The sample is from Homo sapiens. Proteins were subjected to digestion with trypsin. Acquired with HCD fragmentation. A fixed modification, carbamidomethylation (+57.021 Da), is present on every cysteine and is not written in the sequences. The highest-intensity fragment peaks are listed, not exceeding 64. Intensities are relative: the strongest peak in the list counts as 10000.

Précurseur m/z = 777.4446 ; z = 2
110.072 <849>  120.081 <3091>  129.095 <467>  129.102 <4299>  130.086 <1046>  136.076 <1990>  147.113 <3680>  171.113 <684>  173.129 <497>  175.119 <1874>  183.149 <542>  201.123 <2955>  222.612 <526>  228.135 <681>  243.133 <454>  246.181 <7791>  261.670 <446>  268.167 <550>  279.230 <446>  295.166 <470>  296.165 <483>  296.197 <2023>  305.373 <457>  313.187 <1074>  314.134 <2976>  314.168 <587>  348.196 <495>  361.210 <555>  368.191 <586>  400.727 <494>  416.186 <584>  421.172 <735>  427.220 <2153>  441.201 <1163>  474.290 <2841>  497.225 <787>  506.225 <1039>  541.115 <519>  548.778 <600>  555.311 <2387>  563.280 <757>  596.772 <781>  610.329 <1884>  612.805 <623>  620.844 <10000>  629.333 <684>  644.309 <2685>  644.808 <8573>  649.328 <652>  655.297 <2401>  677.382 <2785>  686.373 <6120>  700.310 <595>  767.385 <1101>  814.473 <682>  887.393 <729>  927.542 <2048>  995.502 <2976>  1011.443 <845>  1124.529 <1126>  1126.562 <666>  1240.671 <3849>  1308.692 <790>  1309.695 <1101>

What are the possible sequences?
LSLPTDLKPDLDVK
Posterior probability: 0.99

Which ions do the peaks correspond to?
{"129.102": "y1-H2O", "130.086": "y1-NH3", "147.113": "y1", "173.129": "a2", "201.123": "b2", "246.181": "y2", "296.197": "b3-H2O", "314.134": "internal PTD", "361.210": "y3", "427.220": "internal LPTD", "441.201": "internal PDLD", "474.290": "y4", "555.311": "internal PTDLK", "620.844": "y11²⁺", "677.382": "y12²⁺", "686.373": "y6", "814.473": "y7", "927.542": "y8", "1240.671": "y11", "1308.692": "b12", "1309.695": "b12 isotope"}

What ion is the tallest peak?
That's y11²⁺ at m/z 620.844, in other words the last 11 residues (PTDLKPDLDVK), charge 2+.

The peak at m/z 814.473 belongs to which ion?
Identity of m/z 814.473: y7 - the last 7 residues (KPDLDVK), charge 1+.

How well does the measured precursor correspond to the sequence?
Calculated m/z: 777.4429; error: +2.2 ppm.